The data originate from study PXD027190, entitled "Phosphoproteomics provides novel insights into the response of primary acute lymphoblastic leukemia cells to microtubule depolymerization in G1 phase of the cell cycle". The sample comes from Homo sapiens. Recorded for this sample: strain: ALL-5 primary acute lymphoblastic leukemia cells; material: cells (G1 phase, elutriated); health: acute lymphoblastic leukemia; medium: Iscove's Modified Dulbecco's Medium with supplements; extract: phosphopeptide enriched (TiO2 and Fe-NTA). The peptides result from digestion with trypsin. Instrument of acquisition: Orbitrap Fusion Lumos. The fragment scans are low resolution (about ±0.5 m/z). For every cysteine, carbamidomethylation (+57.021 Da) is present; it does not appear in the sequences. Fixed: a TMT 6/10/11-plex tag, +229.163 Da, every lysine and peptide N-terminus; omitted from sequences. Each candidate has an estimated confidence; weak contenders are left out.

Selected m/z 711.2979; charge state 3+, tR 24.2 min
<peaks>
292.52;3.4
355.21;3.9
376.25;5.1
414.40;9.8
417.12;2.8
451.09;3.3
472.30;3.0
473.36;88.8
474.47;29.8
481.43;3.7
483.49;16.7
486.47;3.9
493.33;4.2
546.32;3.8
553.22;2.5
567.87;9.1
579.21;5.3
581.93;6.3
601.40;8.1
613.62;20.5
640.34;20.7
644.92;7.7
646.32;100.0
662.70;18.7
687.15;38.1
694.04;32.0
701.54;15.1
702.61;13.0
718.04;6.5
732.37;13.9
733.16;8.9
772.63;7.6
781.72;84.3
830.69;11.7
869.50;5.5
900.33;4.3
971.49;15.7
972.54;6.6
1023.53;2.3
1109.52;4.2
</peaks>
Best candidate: YADS[+79.9663]PGAS[+79.9663]S[+79.9663]PEQPK
Reliability: very high, 98%
Modifications: phosphorylation on S4, phosphorylation on S8 and phosphorylation on S9
Bonds covered: 9 of 13
From protein: ETS-related transcription factor Elf-1 (ELF1, P32519)
Position in protein: 160-173
Species: Homo sapiens
Neutral mass: 2130.872 Da
Order taken from the database: Y1-D3, P5-G6
Annotated peaks: y1 376.25, y5²⁺ 414.40, y2 473.36, y2 M+1 474.47, b7²⁺ 486.47, y8-H3PO4²⁺ 567.87, b3 579.21, y3 601.40, y10²⁺ 694.04, b10²⁺ 701.54, b12-H3PO4²⁺ 781.72, b12²⁺ 830.69, b6 900.33, b7 971.49, b7 M+1 972.54